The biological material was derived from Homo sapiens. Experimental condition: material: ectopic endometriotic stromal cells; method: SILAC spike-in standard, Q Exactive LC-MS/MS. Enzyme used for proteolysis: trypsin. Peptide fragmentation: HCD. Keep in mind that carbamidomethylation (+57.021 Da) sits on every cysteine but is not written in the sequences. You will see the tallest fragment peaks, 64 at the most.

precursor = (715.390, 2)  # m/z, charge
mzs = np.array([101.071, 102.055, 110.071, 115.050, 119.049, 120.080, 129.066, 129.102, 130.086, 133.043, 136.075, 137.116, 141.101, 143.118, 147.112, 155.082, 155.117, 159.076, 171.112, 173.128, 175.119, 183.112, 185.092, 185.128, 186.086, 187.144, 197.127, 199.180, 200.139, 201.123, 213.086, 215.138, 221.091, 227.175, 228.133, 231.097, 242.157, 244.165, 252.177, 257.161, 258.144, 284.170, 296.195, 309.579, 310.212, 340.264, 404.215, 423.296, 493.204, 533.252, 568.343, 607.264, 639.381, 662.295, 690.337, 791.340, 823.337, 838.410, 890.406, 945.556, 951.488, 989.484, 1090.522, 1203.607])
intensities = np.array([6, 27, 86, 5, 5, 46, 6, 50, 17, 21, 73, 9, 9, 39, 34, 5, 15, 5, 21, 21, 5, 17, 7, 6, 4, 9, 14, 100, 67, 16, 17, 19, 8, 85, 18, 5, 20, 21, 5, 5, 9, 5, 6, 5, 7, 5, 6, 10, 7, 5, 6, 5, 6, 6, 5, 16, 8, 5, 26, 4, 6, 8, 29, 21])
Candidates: {"IIITVVEEQ[Deamidated]EQK": 0.98}
Elemental formula: C63H108N14O23
Bond coverage: 9 of 11
Protein's organism: Homo sapiens
Order taken from the database: E10-Q11
Ion assignments:
- 147.112: y1 +K
- 404.215: y3 +EQ
- 533.252: y4 +Q[Deamidated]
- 662.295: y5 +E
- 791.340: y6 +E
- 890.406: y7 +V
- 989.484: y8 +V
- 1090.522: y9 +T
- 1203.607: y10 +I
- 227.175: b2 +II
- 340.264: b3 +I
- 129.102: y1-18
- 130.086: y1-17
- 257.161: y2-18
- 258.144: y2-17
- 423.296: b4-18
- 199.180: a2
- 101.071: imm(Q)
- 102.055: imm(E)